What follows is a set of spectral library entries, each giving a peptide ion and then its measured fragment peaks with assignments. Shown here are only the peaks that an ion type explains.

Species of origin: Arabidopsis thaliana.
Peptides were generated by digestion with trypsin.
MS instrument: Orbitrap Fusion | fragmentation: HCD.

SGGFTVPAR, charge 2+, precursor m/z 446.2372
peak_mz: 117.066; RelativeIntensity: 14; ion: a2 / peak_mz: 120.081; RelativeIntensity: 72; ion: Imm-F / peak_mz: 145.061; RelativeIntensity: 25; ion: b2 / peak_mz: 169.097; RelativeIntensity: 5; ion: int(PA) / peak_mz: 175.119; RelativeIntensity: 23; ion: y1
peak_mz: 177.102; RelativeIntensity: 18; ion: int(GF-28) / peak_mz: 184.072; RelativeIntensity: 5; ion: b3-18 / peak_mz: 202.082; RelativeIntensity: 25; ion: b3 / peak_mz: 205.096; RelativeIntensity: 4; ion: int(GF) / peak_mz: 249.124; RelativeIntensity: 4; ion: int(FT)
peak_mz: 262.118; RelativeIntensity: 4; ion: int(GGF) / peak_mz: 288.134; RelativeIntensity: 6; ion: int(GFT-18) / peak_mz: 306.144; RelativeIntensity: 4; ion: int(GFT) / peak_mz: 326.183; RelativeIntensity: 21; ion: y3-17 / peak_mz: 343.209; RelativeIntensity: 69; ion: y3
peak_mz: 365.206; RelativeIntensity: 4; ion: y7-18(2+) / peak_mz: 442.278; RelativeIntensity: 34; ion: y4 / peak_mz: 543.326; RelativeIntensity: 100; ion: y5 / peak_mz: 690.392; RelativeIntensity: 16; ion: y6 / peak_mz: 747.416; RelativeIntensity: 21; ion: y7
ID confidence: firm

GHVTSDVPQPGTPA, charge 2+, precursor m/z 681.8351
peak_mz: 155.081; RelativeIntensity: 7; ion: int(PG) / peak_mz: 187.108; RelativeIntensity: 100; ion: y2 / peak_mz: 195.087; RelativeIntensity: 15; ion: b2 / peak_mz: 226.119; RelativeIntensity: 15; ion: int(PQ) / peak_mz: 256.129; RelativeIntensity: 17; ion: int(PGT)
peak_mz: 270.146; RelativeIntensity: 9; ion: y3-18 / peak_mz: 288.156; RelativeIntensity: 6; ion: y3 / peak_mz: 294.156; RelativeIntensity: 14; ion: b3 / peak_mz: 395.206; RelativeIntensity: 5; ion: b4 / peak_mz: 424.220; RelativeIntensity: 13; ion: y5-18
peak_mz: 442.231; RelativeIntensity: 25; ion: y5 / peak_mz: 481.241; RelativeIntensity: 3; ion: int(PQPGT) / peak_mz: 482.238; RelativeIntensity: 4; ion: b5 / peak_mz: 579.258; RelativeIntensity: 3; ion: b6-18 / peak_mz: 597.267; RelativeIntensity: 15; ion: b6
peak_mz: 650.318; RelativeIntensity: 3; ion: y7-17 / peak_mz: 668.339; RelativeIntensity: 10; ion: a7 / peak_mz: 678.323; RelativeIntensity: 6; ion: b7-18 / peak_mz: 696.334; RelativeIntensity: 35; ion: b7 / peak_mz: 921.446; RelativeIntensity: 8; ion: b9
peak_mz: 1176.562; RelativeIntensity: 2; ion: b12
ID confidence: firm